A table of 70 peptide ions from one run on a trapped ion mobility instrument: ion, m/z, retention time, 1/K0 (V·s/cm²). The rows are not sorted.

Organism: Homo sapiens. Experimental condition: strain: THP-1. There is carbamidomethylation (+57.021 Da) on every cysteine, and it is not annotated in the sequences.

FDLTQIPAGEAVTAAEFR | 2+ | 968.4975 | 82.8 min | 1.147
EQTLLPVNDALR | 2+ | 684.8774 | 61.4 min | 0.964
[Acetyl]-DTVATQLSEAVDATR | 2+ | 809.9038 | 68.1 min | 1.062
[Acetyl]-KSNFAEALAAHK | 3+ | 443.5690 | 28.7 min | 0.774
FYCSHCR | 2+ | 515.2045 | 4.5 min | 0.833
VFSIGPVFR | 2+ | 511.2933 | 66.4 min | 0.836
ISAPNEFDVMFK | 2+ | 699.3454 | 73.0 min | 1.002
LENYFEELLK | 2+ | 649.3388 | 83.1 min | 0.974
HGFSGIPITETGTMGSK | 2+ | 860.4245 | 46.9 min | 1.063
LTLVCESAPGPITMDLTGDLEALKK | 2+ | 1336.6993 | 85.7 min | 1.387
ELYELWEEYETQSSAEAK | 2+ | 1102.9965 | 79.4 min | 1.199
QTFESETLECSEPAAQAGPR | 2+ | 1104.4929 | 44.2 min | 1.149
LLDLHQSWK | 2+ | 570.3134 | 42.0 min | 0.883
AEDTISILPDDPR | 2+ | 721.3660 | 58.0 min | 0.995
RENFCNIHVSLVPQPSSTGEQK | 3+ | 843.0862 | 48.8 min | 0.938
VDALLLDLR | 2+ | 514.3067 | 72.5 min | 0.854
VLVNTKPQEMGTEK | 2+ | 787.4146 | 18.9 min | 1.022
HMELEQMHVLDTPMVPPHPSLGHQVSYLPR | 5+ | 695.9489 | 70.8 min | 0.965
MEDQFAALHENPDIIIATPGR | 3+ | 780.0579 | 71.7 min | 0.916
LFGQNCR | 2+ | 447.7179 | 13.4 min | 0.776
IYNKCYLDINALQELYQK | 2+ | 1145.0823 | 51.0 min | 1.253
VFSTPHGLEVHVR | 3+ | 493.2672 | 35.8 min | 0.816
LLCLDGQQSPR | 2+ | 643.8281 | 34.7 min | 0.949
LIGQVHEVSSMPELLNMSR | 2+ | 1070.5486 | 71.9 min | 1.252
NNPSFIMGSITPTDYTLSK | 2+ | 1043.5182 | 77.2 min | 1.169
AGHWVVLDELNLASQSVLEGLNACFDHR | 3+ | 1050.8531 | 95.0 min | 1.214
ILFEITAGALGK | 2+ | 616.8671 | 76.0 min | 0.915
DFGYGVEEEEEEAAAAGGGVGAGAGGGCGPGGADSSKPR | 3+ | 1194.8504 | 63.5 min | 1.364
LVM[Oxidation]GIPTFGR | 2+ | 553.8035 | 56.1 min | 0.863
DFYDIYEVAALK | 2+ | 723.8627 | 84.2 min | 1.016
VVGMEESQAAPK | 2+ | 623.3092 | 16.7 min | 0.938
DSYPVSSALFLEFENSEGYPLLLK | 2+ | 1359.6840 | 94.8 min | 1.370
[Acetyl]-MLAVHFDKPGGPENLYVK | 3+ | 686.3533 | 72.6 min | 0.888
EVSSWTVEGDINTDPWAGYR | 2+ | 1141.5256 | 78.1 min | 1.181
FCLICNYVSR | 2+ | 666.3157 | 62.2 min | 0.960
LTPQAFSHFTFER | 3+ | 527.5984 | 63.0 min | 0.822
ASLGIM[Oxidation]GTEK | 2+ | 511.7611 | 24.2 min | 0.825
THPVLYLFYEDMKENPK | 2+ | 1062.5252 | 68.7 min | 1.276
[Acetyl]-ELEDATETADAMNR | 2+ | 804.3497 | 48.9 min | 0.996
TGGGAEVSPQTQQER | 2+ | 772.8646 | 8.3 min | 0.966
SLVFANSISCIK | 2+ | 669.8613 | 64.3 min | 0.968
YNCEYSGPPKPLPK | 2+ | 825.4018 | 24.9 min | 1.076
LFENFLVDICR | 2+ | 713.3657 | 85.5 min | 0.980
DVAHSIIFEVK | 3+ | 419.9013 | 60.1 min | 0.751
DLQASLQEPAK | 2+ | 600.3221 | 32.6 min | 0.904
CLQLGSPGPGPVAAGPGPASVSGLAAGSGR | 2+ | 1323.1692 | 69.8 min | 1.318
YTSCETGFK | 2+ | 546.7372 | 12.0 min | 0.841
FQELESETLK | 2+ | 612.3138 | 35.4 min | 0.931
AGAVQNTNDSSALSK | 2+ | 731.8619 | 9.9 min | 0.975
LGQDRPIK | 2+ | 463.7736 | 6.6 min | 0.805
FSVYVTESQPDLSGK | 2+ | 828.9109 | 57.5 min | 1.050
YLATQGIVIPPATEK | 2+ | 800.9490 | 59.3 min | 1.043
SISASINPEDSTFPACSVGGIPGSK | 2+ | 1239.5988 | 70.3 min | 1.277
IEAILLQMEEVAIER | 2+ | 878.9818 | 87.9 min | 1.096
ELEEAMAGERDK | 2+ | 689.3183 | 13.5 min | 0.979
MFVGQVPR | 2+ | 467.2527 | 33.1 min | 0.806
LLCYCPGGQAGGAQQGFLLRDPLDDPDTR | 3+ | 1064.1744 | 77.2 min | 1.017
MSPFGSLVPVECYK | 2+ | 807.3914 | 75.6 min | 1.038
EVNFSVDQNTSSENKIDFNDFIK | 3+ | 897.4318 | 79.4 min | 0.953
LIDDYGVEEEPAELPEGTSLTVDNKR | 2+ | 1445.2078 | 67.4 min | 1.357
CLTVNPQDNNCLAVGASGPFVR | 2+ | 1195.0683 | 69.1 min | 1.310
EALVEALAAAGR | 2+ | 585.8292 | 63.4 min | 0.934
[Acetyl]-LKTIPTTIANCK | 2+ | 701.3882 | 42.5 min | 0.992
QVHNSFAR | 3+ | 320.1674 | 5.6 min | 0.693
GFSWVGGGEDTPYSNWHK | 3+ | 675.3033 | 64.8 min | 0.883
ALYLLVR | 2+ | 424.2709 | 56.3 min | 0.789
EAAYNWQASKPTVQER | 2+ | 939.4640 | 30.3 min | 1.119
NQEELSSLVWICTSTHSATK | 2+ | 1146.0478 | 69.3 min | 1.364
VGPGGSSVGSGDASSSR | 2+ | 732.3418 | 8.8 min | 0.965
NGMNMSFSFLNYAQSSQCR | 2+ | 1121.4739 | 80.8 min | 1.212